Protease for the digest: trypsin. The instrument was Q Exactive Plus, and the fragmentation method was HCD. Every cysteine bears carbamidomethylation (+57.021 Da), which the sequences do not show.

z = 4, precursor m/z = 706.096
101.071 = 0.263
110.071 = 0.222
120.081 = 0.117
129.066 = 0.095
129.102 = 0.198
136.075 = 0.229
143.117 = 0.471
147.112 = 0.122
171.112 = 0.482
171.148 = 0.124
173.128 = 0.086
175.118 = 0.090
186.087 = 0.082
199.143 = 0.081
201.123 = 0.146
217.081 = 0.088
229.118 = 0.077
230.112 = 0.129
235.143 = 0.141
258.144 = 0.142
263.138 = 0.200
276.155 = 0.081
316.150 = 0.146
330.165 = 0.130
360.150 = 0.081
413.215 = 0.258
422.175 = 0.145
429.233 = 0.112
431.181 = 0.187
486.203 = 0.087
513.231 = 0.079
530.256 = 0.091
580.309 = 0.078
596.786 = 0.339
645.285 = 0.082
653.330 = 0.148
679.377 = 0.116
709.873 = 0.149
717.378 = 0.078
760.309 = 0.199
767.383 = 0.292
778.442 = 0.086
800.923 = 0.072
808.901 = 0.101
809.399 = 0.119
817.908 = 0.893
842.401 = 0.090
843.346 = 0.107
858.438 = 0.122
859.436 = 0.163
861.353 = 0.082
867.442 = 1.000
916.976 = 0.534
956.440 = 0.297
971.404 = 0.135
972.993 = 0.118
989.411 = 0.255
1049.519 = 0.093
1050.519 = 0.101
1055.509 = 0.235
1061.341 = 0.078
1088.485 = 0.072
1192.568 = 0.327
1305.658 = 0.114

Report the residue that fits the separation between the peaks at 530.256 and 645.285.
With a residue mass of 115.027, aspartate (D) matches the gap of 115.029.

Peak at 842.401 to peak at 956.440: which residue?
The gap equals 114.039 and corresponds to asparagine (N), which has a residue mass of 114.043.

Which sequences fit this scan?
VASSNADDTQVVTDIIHVNSNLDHEK (prob. 0.99)

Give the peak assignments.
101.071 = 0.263 immonium Q
110.071 = 0.222 immonium H
120.081 = 0.117 ?
129.066 = 0.095 ?
129.102 = 0.198 y1-H2O
136.075 = 0.229 ?
143.117 = 0.471 a2
147.112 = 0.122 y1
171.112 = 0.482 b2
171.148 = 0.124 internal VV-CO
173.128 = 0.086 internal VT-CO
175.118 = 0.090 ?
186.087 = 0.082 internal NA
199.143 = 0.081 internal VV
201.123 = 0.146 internal VT
217.081 = 0.088 internal DT
229.118 = 0.077 internal DI
230.112 = 0.129 internal TQ
235.143 = 0.141 ?
258.144 = 0.142 b3
263.138 = 0.200 ?
276.155 = 0.081 y2
316.150 = 0.146 internal VTD
330.165 = 0.130 internal TDI
360.150 = 0.081 internal ASSN
413.215 = 0.258 y3
422.175 = 0.145 ?
429.233 = 0.112 internal VTDI
431.181 = 0.187 ?
486.203 = 0.087 ?
513.231 = 0.079 b6-NH3
530.256 = 0.091 b6
580.309 = 0.078 ?
596.786 = 0.339 y10++
645.285 = 0.082 b7
653.330 = 0.148 y11++
679.377 = 0.116 ?
709.873 = 0.149 y12++
717.378 = 0.078 ?
760.309 = 0.199 b8
767.383 = 0.292 y13++
778.442 = 0.086 ?
800.923 = 0.072 ?
808.901 = 0.101 y14-H2O++
809.399 = 0.119 y14-NH3++
817.908 = 0.893 y14++
842.401 = 0.090 y7
843.346 = 0.107 b9-H2O
858.438 = 0.122 y15-H2O++
859.436 = 0.163 ?
861.353 = 0.082 b9
867.442 = 1.000 y15++
916.976 = 0.534 y16++
956.440 = 0.297 y8
971.404 = 0.135 b10-H2O
972.993 = 0.118 ?
989.411 = 0.255 b10
1049.519 = 0.093 ?
1050.519 = 0.101 ?
1055.509 = 0.235 y9
1061.341 = 0.078 ?
1088.485 = 0.072 b11
1192.568 = 0.327 y10
1305.658 = 0.114 y11

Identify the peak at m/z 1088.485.
The peak at m/z 1088.485 is b11: the first 11 residues (VASSNADDTQV), charge 1+.